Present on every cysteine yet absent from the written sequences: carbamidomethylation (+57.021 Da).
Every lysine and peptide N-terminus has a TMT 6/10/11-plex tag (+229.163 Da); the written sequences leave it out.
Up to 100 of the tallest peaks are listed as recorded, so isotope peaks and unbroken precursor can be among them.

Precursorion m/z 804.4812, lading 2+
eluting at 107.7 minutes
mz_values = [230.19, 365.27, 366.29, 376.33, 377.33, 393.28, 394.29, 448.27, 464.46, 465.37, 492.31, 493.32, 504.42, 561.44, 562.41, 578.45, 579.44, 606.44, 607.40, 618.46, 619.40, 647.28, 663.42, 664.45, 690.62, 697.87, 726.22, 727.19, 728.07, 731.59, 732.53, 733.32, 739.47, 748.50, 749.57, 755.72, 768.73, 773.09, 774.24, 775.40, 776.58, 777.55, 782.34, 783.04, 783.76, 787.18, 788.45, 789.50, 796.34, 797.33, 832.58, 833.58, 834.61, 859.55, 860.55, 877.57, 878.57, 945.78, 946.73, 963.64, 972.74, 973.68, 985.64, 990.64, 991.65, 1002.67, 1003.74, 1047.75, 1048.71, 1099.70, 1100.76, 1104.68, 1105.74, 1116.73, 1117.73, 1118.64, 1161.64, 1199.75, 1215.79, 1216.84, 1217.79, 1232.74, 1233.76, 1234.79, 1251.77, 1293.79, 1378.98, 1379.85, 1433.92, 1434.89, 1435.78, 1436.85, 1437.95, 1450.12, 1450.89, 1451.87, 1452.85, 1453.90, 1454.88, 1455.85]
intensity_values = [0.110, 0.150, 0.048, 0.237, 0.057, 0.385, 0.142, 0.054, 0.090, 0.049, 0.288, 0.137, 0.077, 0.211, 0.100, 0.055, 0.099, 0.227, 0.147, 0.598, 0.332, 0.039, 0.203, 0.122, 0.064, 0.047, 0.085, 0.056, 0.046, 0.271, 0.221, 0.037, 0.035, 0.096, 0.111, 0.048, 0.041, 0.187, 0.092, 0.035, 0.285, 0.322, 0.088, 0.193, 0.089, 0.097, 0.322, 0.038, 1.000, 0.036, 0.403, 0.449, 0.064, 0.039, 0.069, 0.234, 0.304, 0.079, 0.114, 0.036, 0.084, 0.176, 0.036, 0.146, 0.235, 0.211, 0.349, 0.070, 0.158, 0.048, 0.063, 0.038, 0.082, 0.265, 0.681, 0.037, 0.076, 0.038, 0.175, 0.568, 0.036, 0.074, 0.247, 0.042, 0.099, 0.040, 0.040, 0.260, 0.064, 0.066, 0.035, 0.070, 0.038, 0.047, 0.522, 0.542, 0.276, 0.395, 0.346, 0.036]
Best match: YVNGLTLGGQK
Estimated confidence: 99%
Formula: C67[13C]8H124N16[15N]2O20 | Theoretical neutral mass: 1606.9448 Da | Share of listed intensity explained: 40% | Backbone bonds with an ion: 10 of 10 | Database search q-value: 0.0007
Peak identities: 796.34 parent-NH3++, 618.46 y4, 832.58 y6, 393.28 b1, 492.31 b2, 776.58 b5, 731.59 y5, 1116.73 y9, 376.33 y1, 877.57 b6, 606.44 b3, 1002.67 y8, 561.44 y3, 663.42 b4, 973.68 b7-NH3, 1215.79 y10, 365.27 a1, 990.64 b7, 394.29 b1 isotope, 562.41 y3 isotope, 748.50 a5, 464.46 a2 or y7-H2O++, 945.78 y7, 504.42 y2, 1232.74 b10, 1047.75 b8, 860.55 b6-NH3, 377.33 y1 isotope, 578.45 a3, 1099.70 y9-NH3, 859.55 b6-H2O, 1104.68 b9, 985.64 y8-NH3

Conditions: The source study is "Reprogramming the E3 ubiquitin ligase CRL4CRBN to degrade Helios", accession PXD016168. Source organism: Homo sapiens. Cleavage enzyme: trypsin. Spectra were recorded on Orbitrap Fusion Lumos using CID fragmentation. Fragment masses are of low resolution, good to about 0.5 m/z.